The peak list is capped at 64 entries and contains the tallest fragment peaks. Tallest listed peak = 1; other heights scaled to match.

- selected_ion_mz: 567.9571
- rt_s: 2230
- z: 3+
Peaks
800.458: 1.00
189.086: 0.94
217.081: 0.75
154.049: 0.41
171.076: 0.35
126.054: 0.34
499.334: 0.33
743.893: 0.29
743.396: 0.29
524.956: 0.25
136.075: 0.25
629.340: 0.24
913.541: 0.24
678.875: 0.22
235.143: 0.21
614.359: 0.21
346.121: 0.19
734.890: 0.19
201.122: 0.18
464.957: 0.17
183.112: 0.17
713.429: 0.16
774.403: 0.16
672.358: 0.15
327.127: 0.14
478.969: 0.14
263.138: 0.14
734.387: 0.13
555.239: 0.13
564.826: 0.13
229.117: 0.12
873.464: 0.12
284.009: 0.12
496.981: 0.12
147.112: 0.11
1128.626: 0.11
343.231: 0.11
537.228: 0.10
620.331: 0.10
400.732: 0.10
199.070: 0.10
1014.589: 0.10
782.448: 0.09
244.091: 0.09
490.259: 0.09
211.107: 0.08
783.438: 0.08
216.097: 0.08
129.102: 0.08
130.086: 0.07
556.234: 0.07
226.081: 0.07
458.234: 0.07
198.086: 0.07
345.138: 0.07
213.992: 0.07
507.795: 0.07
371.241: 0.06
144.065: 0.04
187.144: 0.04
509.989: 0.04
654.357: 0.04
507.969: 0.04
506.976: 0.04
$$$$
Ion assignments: {"y1-H2O+": 129.102, "y1-NH3+": 130.086, "y1+": 147.112, "int. IS-H2O": 183.112, "a2+": 189.086, "int. NT-H2O": 198.086, "b2-H2O+": 199.070, "int. IS": 201.122, "int. EV-H2O": 211.107, "int. NT": 216.097, "b2+": 217.081, "int. EN-H2O": 226.081, "int. EV": 229.117, "int. EN": 244.091, "int. ENT-H2O": 327.127, "y3+": 343.231, "int. ENT": 345.138, "b3+": 346.121, "y7++": 400.732, "int. SVDR": 458.234, "y4+": 499.334, "y9++": 507.795, "y10++": 564.826, "y5+": 614.359, "y11-H2O++": 620.331, "y11++": 629.340, "y12++": 678.875, "y6+": 713.429, "y13-H2O++": 734.387, "y13-NH3++": 734.890, "y13++": 743.396, "y13++ isotope": 743.893, "y7-H2O+": 782.448, "y7-NH3+": 783.438, "y7+": 800.458, "y8+": 913.541, "y9+": 1014.589, "y10+": 1128.626}
Suggested sequence: SEEVENTISVDRPVK
Estimated probability: 0.99
Modified residues: none | Chemical formula: C71H120N20O28 | Monoisotopic mass: 1700.8581 Da | Error: -5.1 ppm | Backbone bonds with an ion: 12 of 14 | Stretches of unproven order: S1-E2, P13-V14

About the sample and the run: The origin of the sample is Homo sapiens. Method used for fragmentation: HCD.